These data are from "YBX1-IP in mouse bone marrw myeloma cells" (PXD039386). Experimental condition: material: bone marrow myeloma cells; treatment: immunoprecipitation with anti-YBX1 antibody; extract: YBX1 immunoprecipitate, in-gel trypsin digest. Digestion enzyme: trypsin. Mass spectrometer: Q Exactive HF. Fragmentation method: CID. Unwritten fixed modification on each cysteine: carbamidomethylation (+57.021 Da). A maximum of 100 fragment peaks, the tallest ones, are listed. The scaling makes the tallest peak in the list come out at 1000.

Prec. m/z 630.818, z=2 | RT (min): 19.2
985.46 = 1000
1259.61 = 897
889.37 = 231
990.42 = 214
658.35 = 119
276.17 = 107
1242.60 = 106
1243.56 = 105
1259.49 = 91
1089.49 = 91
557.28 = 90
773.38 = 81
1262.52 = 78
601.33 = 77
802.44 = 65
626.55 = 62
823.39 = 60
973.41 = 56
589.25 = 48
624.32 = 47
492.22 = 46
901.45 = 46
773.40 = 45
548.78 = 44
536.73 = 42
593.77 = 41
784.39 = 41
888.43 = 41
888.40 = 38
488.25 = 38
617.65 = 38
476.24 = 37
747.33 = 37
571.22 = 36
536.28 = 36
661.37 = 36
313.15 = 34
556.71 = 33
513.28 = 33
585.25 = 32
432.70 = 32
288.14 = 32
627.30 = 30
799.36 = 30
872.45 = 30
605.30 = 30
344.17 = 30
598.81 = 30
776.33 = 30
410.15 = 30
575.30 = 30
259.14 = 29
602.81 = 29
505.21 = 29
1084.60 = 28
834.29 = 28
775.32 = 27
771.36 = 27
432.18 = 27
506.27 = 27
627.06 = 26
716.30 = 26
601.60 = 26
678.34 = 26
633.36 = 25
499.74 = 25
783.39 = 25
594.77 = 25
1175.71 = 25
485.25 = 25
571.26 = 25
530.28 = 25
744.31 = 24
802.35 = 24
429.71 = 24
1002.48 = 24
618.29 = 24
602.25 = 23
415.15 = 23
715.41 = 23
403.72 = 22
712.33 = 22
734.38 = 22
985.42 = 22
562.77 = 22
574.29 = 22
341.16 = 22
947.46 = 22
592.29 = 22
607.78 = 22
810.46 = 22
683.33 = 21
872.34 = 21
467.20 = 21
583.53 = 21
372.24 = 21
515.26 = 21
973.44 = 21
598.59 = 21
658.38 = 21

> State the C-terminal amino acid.
Arginine, R.

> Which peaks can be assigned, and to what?
259.14,b(2)-NH3
276.17,b(2)
488.25,b(4)
557.28,y(10)++
601.33,y(5)
658.35,y(6)
773.38,b(7)
888.40,y(8)
985.46,y(9)

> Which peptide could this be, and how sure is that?
FKPDDGISPER
Conf.: 99%

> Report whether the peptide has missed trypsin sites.
Count: 0.

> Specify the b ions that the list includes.
b2, b4 and b7.